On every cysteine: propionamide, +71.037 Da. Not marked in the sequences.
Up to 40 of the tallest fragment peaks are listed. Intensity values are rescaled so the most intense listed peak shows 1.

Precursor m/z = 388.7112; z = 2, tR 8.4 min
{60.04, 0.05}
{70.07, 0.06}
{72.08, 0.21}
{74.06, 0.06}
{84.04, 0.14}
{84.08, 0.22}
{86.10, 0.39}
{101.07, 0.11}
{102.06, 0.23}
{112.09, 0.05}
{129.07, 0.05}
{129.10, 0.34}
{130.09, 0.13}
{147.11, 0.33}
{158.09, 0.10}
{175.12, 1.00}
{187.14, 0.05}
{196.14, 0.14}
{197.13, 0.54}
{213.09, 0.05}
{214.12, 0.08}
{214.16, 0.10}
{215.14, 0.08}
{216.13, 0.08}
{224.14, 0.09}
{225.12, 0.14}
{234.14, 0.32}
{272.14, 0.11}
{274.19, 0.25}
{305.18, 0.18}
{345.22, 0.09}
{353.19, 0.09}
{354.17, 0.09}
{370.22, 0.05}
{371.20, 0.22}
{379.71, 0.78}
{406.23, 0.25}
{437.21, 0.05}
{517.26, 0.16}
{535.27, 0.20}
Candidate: QLETASK
How sure: firm, 99%
Modifications: none
Chemical formula: C32H57N9O13
Calculated monoisotopic mass: 775.4076 Da
Mass error: +0.3 ppm
Share of listed intensity explained: 57%
Cleavages seen: 5 of 6
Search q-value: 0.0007
From protein: Peroxisomal bifunctional enzyme (EHHADH, A0AAA9SND8)
Location: 332-338
Organism: Bos taurus
Matched peaks: 60.04 (imm(S)); 74.06 (imm(T)); 84.04 (imm(E-H2O)); 84.08 (imm(K-NH3)); 86.10 (imm(L/I)); 101.07 (a1); 102.06 (imm(E)); 129.10 (y1-H2O); 130.09 (y1-NH3); 147.11 (y1); 214.16 (a2); 216.13 (y2-H2O); 224.14 (b2-H2O); 225.12 (b2-NH3); 234.14 (y2); 305.18 (y3); 353.19 (b3-H2O); 379.71 (parent-H2O^2); 406.23 (y4); 517.26 (y5-H2O); 535.27 (y5)

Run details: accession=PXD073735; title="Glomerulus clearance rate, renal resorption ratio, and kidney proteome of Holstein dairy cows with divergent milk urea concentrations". Species: Bos taurus. The sample: strain: German Holstein; material: kidney cortex and medulla; medium: total mixed ration, 15% crude protein. The digestion used trypsin. For these measurements the instrument was Q Exactive HF.